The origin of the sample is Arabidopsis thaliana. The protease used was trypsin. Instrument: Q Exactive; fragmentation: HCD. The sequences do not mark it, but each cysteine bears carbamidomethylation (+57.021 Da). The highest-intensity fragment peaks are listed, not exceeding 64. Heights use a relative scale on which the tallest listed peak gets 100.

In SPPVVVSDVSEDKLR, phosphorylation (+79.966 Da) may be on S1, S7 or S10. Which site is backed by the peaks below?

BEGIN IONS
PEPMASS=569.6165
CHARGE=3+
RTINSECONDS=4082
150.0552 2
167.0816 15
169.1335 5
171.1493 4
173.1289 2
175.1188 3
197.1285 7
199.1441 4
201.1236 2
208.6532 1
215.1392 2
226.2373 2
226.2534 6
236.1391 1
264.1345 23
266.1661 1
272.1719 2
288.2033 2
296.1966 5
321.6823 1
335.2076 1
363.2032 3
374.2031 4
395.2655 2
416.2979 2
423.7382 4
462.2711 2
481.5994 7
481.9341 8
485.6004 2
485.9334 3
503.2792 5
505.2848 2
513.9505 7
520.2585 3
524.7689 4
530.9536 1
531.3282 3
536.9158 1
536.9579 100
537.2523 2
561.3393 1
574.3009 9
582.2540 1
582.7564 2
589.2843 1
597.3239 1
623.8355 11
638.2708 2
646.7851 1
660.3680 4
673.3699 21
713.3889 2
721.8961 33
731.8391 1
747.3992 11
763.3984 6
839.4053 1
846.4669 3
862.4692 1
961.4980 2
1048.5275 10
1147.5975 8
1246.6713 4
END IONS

For y11++ at 623.8355, y12++ at 673.3699 and y13++ at 721.8961, S1 gives a match and placement on S7 gives none. What is seen for y12++ at 673.3699, y13++ at 721.8961 and y6 at 747.3992 fits S1 and does not fit S10. The site turns out to be S1: S[Phospho]PPVVVSDVSEDKLR.

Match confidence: firm, 99%
Fragment ions:
m/z 167.08: b2-H3PO4
m/z 169.13: PV-CO internal
m/z 171.15: VV-CO internal
m/z 175.12: y1
m/z 197.13: PV internal
m/z 199.14: VV internal
m/z 208.65: y3++
m/z 264.13: b3-H3PO4
m/z 266.17: y4++
m/z 288.20: y2
m/z 296.20: PVV internal
m/z 321.68: y5-H2O++
m/z 363.20: b4-H3PO4
m/z 374.20: y6++
m/z 395.27: PVVV internal
m/z 416.30: y3
m/z 423.74: y7++
m/z 462.27: b5-H3PO4
m/z 481.60: y13+++
m/z 481.93: y13+++ M+1
m/z 513.95: y14+++
m/z 524.77: y9++
m/z 531.33: y4
m/z 536.96: parent-H3PO4+++
m/z 561.34: b6-H3PO4
m/z 574.30: y10++
m/z 597.32: PVVVSD internal
m/z 623.84: y11++
m/z 660.37: y5
m/z 673.37: y12++
m/z 713.39: y13-NH3++
m/z 721.90: y13++
m/z 747.40: y6
m/z 763.40: b8-H3PO4
m/z 846.47: y7
m/z 862.47: b9-H3PO4
m/z 961.50: y8
m/z 1048.53: y9
m/z 1147.60: y10
m/z 1246.67: y11